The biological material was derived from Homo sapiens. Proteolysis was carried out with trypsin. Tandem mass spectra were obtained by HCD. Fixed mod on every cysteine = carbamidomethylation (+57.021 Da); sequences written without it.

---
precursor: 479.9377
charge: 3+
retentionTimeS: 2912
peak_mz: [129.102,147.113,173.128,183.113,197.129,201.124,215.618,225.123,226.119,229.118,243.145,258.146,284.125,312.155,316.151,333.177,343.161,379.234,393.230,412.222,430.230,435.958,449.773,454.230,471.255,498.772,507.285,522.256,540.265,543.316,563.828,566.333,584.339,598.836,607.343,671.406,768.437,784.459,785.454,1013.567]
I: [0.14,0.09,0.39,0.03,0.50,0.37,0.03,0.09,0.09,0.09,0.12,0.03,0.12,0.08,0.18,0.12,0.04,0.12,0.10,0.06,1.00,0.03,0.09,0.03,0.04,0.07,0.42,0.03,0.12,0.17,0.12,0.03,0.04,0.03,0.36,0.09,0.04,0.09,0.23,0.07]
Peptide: [Gln->pyro-Glu]-QLSLDINKLPGEK, 99%
PTMs: cyclisation to pyroglutamate on the N-terminus; Calculated mass: 1436.7875 Da; Share of listed intensity explained: 92%; Bonds covered: 10 of 12; Precursor neutral mass: 1436.791 Da
Assigned peaks: 129.102: y1-H2O, 147.113: y1, 173.128: int LS-CO, 183.113: int LS-H2O, 197.129: a2, 201.124: int LS, 215.618: y4²⁺, 225.123: b2, 229.118: int LD, 243.145: int NK, 258.146: y2-H2O, 284.125: int PGE, 312.155: b3, 316.151: y3-NH3, 333.177: y3, 343.161: int DIN, 393.230: y7²⁺, 412.222: y4-H2O, 430.230: y4, 449.773: y8²⁺, 471.255: int DINK, 498.772: y9-NH3²⁺, 507.285: y9²⁺, 522.256: b5-H2O, 540.265: b5, 543.316: y5, 563.828: y10²⁺, 598.836: y11-NH3²⁺, 607.343: y11²⁺, 671.406: y6, 785.454: y7, 1013.567: y9